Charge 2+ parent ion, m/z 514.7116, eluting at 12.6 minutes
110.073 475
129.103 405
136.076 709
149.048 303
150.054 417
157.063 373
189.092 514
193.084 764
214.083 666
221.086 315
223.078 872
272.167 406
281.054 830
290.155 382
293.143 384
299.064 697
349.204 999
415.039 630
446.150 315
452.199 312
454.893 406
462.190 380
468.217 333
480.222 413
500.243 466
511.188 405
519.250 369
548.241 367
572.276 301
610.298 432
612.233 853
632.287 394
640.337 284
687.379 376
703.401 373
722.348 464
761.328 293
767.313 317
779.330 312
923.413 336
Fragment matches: 193.084 is y2 | 511.188 is y6 | 612.233 is y7 | 632.287 is b7 | 779.330 is b8 | 500.243 is b5-18 | 761.328 is b8-18
Candidate: LSSETGGM(ox)GSS
Est. probability: 99%
Next best: none
Matched intensity: 19%
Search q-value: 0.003
Protein: Poly(rC)-binding protein 2 (PCBP2, Q15366)
Protein positions: 355-365
Species: Homo sapiens
Observed mass: 1027.409 Da
Stretches of unproven order: L1-E4

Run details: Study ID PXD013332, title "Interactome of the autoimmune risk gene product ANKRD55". organism=Homo sapiens. Experimental condition: strain: HEK293; material: cells; genotype: overexpression of FLAG-ANKRD55 isoform 001; extract: total protein extract, FLAG immunoprecipitate; method: nanoLC-MS/MS, LTQ Orbitrap XL, DDA CID. Digestion of the proteins employed trypsin. Fragmented using CID.